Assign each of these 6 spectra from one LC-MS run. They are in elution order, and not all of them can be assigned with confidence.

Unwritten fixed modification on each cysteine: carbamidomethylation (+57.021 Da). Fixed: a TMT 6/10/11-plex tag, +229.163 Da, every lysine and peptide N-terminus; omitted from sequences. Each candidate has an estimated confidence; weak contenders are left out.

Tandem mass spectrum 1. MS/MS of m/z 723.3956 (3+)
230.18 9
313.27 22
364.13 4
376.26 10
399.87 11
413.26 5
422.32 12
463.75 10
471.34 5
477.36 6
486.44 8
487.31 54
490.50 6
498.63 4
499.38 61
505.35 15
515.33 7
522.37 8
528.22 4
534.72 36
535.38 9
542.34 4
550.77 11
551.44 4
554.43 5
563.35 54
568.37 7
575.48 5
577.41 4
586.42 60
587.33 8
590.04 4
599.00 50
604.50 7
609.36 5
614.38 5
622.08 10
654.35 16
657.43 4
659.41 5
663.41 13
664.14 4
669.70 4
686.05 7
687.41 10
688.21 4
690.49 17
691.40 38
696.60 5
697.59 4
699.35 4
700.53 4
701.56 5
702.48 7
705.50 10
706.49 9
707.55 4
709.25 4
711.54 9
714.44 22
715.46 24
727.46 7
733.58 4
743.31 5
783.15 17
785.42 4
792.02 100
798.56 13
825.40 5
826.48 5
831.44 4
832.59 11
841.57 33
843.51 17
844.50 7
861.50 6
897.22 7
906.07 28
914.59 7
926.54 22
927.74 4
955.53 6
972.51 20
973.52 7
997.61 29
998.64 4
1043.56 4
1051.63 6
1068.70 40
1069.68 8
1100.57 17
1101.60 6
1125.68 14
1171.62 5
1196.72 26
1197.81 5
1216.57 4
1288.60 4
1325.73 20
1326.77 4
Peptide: QLQQAQAAGAEQEVE[Dehydrated]K
Match confidence: 80%
Could also be: QLQQAQAAGAEQE[Dehydrated]VEK, 5%
These differ only in where the modification sits.
Taxon: Homo sapiens
Matched peaks, taking the likeliest candidate: 376.26 is y(1); 487.31 is y(2); 586.42 is y(3); 715.46 is y(4); 843.51 is y(5); 422.32 is y(5)(2+); 972.51 is y(6); 1043.56 is y(7); 522.37 is y(7)(2+); 1100.57 is y(8); 550.77 is y(8)(2+); 1171.62 is y(9); 622.08 is y(10)(2+); 686.05 is y(11)(2+); 785.42 is y(13)(2+); 906.07 is y(15)(2+); 471.34 is b(2); 798.56 is b(5); 926.54 is b(6); 463.75 is b(6)(2+); 997.61 is b(7); 499.38 is b(7)(2+); 1068.70 is b(8); 534.72 is b(8)(2+); 1125.68 is b(9); 563.35 is b(9)(2+); 1196.72 is b(10); 599.00 is b(10)(2+); 1325.73 is b(11); 663.41 is b(11)(2+); 792.02 is b(13)(2+); 841.57 is b(14)(2+); 568.37 is y(3)-H2O; 955.53 is y(6)-NH3; 1051.63 is b(8)-NH3; 654.35 is b(11)-H2O(2+); 783.15 is b(13)-H2O(2+); 832.59 is b(14)-H2O(2+); 587.33 is y(3)+i; 844.50 is y(5)+i; 973.52 is y(6)+i; 998.64 is b(7)+i; 1069.68 is b(8)+i; 1101.60 is y(8)+i; 1197.81 is b(10)+i; 1326.77 is b(11)+i

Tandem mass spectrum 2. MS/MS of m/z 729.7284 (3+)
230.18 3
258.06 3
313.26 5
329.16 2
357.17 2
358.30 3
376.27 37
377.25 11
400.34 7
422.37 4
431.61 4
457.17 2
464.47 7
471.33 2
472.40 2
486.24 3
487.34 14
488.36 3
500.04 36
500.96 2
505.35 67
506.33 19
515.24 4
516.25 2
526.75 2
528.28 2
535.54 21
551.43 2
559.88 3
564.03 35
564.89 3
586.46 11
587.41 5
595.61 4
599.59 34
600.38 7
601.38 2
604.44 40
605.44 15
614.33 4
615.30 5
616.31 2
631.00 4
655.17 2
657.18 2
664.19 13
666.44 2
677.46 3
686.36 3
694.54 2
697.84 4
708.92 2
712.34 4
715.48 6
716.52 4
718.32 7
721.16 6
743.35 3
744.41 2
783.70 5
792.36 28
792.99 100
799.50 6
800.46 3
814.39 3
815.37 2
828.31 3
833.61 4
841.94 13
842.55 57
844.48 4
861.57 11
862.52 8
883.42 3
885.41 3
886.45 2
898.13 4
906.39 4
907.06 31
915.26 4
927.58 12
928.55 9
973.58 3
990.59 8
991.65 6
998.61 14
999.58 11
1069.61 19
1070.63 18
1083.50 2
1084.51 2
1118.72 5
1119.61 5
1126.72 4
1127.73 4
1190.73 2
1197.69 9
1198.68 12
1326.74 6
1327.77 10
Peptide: QLQ[Deamidated]QAQAAGAEQEVEK
Match confidence: 65%
Could also be: Q[Deamidated]LQQAQAAGAEQEVEK, 20%; QLQQ[Deamidated]AQAAGAEQEVEK, 10%
These differ only in where the modification sits.
Taxon: Homo sapiens
Matched peaks, taking the likeliest candidate: 376.27 is y(1); 505.35 is y(2); 604.44 is y(3); 861.57 is y(5); 990.59 is y(6); 1118.72 is y(8); 559.88 is y(8)(2+); 631.00 is y(10)(2+); 471.33 is b(2); 799.50 is b(5); 927.58 is b(6); 998.61 is b(7); 500.04 is b(7)(2+); 1069.61 is b(8); 535.54 is b(8)(2+); 1126.72 is b(9); 564.03 is b(9)(2+); 1197.69 is b(10); 599.59 is b(10)(2+); 1326.74 is b(11); 664.19 is b(11)(2+); 792.36 is b(13)(2+); 841.94 is b(14)(2+); 487.34 is y(2)-H2O; 715.48 is y(4)-H2O; 844.48 is y(5)-NH3; 973.58 is y(6)-NH3; 586.46 is y(3)-H2O or y(9)-H2O(2+); 377.25 is y(1)+i; 506.33 is y(2)+i; 605.44 is y(3)+i; 800.46 is b(5)+i; 862.52 is y(5)+i; 928.55 is b(6)+i; 991.65 is y(6)+i; 999.58 is b(7)+i

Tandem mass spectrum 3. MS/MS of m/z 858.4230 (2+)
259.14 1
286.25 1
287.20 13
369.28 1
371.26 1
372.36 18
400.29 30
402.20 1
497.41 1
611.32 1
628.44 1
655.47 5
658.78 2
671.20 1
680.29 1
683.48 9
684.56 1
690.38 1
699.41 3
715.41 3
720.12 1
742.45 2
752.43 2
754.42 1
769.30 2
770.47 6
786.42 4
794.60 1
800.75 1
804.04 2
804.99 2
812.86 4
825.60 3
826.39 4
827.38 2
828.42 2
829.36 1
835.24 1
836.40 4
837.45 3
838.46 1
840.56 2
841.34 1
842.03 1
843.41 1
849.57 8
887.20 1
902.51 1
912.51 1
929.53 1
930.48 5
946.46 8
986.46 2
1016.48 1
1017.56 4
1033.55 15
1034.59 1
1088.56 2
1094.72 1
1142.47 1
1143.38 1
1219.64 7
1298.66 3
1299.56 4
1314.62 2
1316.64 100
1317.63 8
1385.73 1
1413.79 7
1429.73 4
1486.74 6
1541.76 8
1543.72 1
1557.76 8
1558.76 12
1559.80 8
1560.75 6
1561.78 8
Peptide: GLPWSCSAD[Dehydrated]EVQR
Match confidence: 60%
Could also be: GLPWSCSADE[Dehydrated]VQR, 30%
These differ only in where the modification sits.
Taxon: Homo sapiens
Matched peaks, taking the likeliest candidate: 699.41 is y(6); 786.42 is y(7); 946.46 is y(8); 1033.55 is y(9); 1219.64 is y(10); 1316.64 is y(11); 658.78 is y(11)(2+); 1429.73 is y(12); 715.41 is y(12)(2+); 287.20 is b(1); 400.29 is b(2); 683.48 is b(4); 770.47 is b(5); 930.48 is b(6); 1017.56 is b(7); 1088.56 is b(8); 1314.62 is b(10); 1413.79 is b(11); 1541.76 is b(12); 1298.66 is y(11)-H2O; 1299.56 is y(11)-NH3; 372.36 is a(2); 655.47 is a(4); 849.57 is prec-H2O(2+); 684.56 is b(4)+i; 1034.59 is y(9)+i; 1317.63 is y(11)+i

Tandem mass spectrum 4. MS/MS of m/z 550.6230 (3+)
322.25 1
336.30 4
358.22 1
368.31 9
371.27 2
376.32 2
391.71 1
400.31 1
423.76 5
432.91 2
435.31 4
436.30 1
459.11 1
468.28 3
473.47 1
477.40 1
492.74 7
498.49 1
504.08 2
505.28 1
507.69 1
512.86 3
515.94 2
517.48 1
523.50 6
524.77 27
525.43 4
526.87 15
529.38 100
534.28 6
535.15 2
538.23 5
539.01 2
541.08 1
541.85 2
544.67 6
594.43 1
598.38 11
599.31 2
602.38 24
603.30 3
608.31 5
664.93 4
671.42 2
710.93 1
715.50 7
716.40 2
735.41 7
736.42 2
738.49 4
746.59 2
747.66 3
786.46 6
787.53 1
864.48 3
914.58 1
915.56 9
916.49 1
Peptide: GISDLAQ[Deamidated]HYLM[Oxidation]R
Match confidence: 99%
Could also be: nothing close
Taxon: Homo sapiens
Matched peaks: 435.31 is y(3); 598.38 is y(4); 735.41 is y(5); 368.31 is y(5)(2+); 864.48 is y(6); 432.91 is y(6)(2+); 468.28 is y(7)(2+); 524.77 is y(8)(2+); 602.38 is b(4); 715.50 is b(5); 786.46 is b(6); 915.56 is b(7); 526.87 is b(8)(2+); 608.31 is b(9)(2+); 664.93 is b(10)(2+); 738.49 is b(11)(2+); 436.30 is y(3)+i; 599.31 is y(4)+i; 603.30 is b(4)+i; 716.40 is b(5)+i; 736.42 is y(5)+i; 787.53 is b(6)+i; 916.49 is b(7)+i

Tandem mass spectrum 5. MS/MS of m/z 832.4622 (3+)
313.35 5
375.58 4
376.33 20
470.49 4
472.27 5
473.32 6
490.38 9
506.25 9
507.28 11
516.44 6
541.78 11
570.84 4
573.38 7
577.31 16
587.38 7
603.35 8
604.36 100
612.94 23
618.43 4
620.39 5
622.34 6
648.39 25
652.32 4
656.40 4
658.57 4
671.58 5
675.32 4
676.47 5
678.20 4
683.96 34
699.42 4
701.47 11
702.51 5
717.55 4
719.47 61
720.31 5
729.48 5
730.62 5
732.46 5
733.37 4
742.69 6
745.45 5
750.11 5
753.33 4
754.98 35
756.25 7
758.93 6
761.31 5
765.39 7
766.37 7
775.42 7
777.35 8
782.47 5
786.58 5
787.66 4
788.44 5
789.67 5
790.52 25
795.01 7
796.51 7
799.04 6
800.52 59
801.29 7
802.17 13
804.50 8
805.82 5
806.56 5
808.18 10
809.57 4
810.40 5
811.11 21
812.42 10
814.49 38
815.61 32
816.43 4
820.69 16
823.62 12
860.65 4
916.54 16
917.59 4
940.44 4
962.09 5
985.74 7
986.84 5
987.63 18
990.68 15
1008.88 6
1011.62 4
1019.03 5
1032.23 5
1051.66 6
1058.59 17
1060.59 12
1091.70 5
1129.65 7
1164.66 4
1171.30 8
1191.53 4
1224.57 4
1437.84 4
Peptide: LAQQQAAAAAAAAAAASQQGS[Dehydrated]AK
Match confidence: 85%
Could also be: nothing close
Taxon: Homo sapiens
Matched peaks: 376.33 is y(1); 516.44 is y(3); 573.38 is y(4); 701.47 is y(5); 916.54 is y(7); 987.63 is y(8); 1058.59 is y(9); 1129.65 is y(10); 1011.62 is b(8); 612.94 is b(11)(2+); 648.39 is b(12)(2+); 683.96 is b(13)(2+); 1437.84 is b(14); 719.47 is b(14)(2+); 754.98 is b(15)(2+); 790.52 is b(16)(2+); 962.09 is b(19)(2+); 990.68 is b(20)(2+); 1060.59 is b(22)(2+); 812.42 is y(6)-NH3; 702.51 is y(5)+i; 917.59 is y(7)+i

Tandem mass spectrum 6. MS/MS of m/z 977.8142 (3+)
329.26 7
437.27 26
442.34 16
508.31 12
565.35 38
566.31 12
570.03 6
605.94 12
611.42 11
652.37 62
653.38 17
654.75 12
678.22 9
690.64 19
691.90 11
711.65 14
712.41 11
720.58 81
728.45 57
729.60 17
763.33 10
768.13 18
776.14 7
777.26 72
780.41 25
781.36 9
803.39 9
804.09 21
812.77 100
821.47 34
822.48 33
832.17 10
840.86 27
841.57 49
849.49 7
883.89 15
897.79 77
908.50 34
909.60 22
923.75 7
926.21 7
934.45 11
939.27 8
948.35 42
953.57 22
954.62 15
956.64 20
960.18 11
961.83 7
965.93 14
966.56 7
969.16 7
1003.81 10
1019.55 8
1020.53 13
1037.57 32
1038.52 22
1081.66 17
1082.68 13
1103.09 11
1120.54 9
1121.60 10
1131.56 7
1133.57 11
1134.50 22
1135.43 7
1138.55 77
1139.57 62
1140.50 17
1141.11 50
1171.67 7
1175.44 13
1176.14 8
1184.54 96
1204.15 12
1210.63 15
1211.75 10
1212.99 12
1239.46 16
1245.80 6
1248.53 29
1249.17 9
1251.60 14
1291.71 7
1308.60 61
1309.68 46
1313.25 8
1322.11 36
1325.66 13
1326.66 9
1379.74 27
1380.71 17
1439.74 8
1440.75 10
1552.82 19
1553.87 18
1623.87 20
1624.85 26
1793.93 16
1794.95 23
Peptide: VLN[Deamidated]GNPQQEDGGLAGITEQQSGAFDR
Match confidence: 75%
Could also be: VLNGN[Deamidated]PQQEDGGLAGITEQQSGAFDR, 20%
These differ only in where the modification sits.
Taxon: Homo sapiens
Matched peaks, taking the likeliest candidate: 437.27 is y(3); 508.31 is y(4); 565.35 is y(5); 652.37 is y(6); 780.41 is y(7); 908.50 is y(8); 1037.57 is y(9); 1138.55 is y(10); 570.03 is y(10)(2+); 1251.60 is y(11); 1308.60 is y(12); 1379.74 is y(13); 690.64 is y(13)(2+); 804.09 is y(16)(2+); 926.21 is y(18)(2+); 1245.80 is y(24)(2+); 329.26 is b(1); 442.34 is b(2); 728.45 is b(5); 953.57 is b(7); 1081.66 is b(8); 1210.63 is b(9); 1325.66 is b(10); 1439.74 is b(12); 720.58 is b(12)(2+); 1552.82 is b(13); 777.26 is b(13)(2+); 1623.87 is b(14); 812.77 is b(14)(2+); 840.86 is b(15)(2+); 1793.93 is b(16); 897.79 is b(16)(2+); 948.35 is b(17)(2+); 1184.54 is b(21)(2+); 1212.99 is b(22)(2+); 1322.11 is b(24)(2+); 1019.55 is y(9)-H2O; 1020.53 is y(9)-NH3; 1120.54 is y(10)-H2O; 1291.71 is y(12)-NH3; 768.13 is b(13)-H2O(2+); 832.17 is b(15)-H2O(2+); 939.27 is b(17)-H2O(2+); 1131.56 is b(20)-H2O(2+); 566.31 is y(5)+i; 653.38 is y(6)+i; 729.60 is b(5)+i; 781.36 is y(7)+i; 909.60 is y(8)+i; 954.62 is b(7)+i; 1038.52 is y(9)+i; 1082.68 is b(8)+i; 1139.57 is y(10)+i; 1211.75 is b(9)+i; 1309.68 is y(12)+i; 1326.66 is b(10)+i; 1380.71 is y(13)+i; 1553.87 is b(13)+i

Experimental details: Source species: Homo sapiens. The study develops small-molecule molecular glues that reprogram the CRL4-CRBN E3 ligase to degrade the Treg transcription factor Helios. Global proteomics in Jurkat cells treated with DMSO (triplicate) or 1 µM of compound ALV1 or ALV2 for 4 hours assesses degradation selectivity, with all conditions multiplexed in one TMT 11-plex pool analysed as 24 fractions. Sample conditions: run type: fraction series; strain: Jurkat; material: cells; health: T-cell acute lymphoblastic leukemia cell line; time: 4 hours; tmt channels: vehicle (DMSO) x3, ALV1 1 µM, ALV2 1 µM; fraction: 10. Proteins were subjected to digestion with trypsin. The instrument was Orbitrap Fusion Lumos, and the fragmentation method was CID. Fragment masses are of low resolution, good to about 0.5 m/z.